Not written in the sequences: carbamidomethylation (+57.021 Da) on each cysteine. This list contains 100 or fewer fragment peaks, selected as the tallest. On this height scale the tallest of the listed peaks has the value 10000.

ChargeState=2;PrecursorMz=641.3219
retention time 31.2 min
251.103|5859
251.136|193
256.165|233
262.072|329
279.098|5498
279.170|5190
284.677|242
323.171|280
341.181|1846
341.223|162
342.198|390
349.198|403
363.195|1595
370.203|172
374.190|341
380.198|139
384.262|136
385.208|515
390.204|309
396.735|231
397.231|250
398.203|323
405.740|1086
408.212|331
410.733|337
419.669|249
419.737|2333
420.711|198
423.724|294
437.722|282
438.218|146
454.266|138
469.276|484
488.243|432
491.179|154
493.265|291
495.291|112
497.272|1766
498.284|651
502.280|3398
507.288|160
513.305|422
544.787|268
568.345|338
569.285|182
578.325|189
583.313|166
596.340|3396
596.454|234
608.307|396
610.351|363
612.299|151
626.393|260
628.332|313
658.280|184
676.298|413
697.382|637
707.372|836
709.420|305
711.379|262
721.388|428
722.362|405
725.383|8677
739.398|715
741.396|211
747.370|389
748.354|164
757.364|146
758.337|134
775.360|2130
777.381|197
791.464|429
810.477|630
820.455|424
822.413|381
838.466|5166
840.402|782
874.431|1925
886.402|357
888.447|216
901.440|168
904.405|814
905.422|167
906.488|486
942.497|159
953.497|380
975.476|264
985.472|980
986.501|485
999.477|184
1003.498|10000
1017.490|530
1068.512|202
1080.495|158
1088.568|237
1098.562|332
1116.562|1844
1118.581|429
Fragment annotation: 279.170 -> y2, 408.212 -> y3, 507.288 -> y4, 791.464 -> y7, 906.488 -> y8, 502.280 -> y9++, 1118.581 -> y10, 279.098 -> b2, 491.179 -> b4, 676.298 -> b6, 775.360 -> b7, 874.431 -> b8, 437.722 -> b8++, 1116.562 -> b10, 390.204 -> y3-H2O, 986.501 -> y9-NH3, 493.265 -> y9-H2O++, 658.280 -> b6-H2O, 757.364 -> b7-H2O, 758.337 -> b7-NH3, 985.472 -> b9-H2O, 1098.562 -> b10-H2O, 251.103 -> a2, 747.370 -> a7, 1088.568 -> a10, 256.165 -> int(GVV), 341.181 -> int(PDK), 384.262 -> int(KGVV), 385.208 -> int(GVVE), 398.203 -> int(PDKG), 497.272 -> int(PDKGV), 596.340 -> int(PDKGVV)
Call: YDPDKGVVELF
Posterior probability: 0.99
Runners-up: n/a
Modified residues: none
Cleavages seen: 9 of 10
Taxon: Myxococcus xanthus
Observed mass: 1280.629 Da
Peptide ends: one end was not made by the enzyme

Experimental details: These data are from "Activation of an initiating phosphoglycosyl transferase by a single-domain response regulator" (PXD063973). The sample analysed here came from Myxococcus xanthus DK 1622. Sample conditions: strain: DK1622 background; material: cells. The sample was digested using trypsin. MS instrument: Orbitrap Exploris 480 | fragmentation: HCD.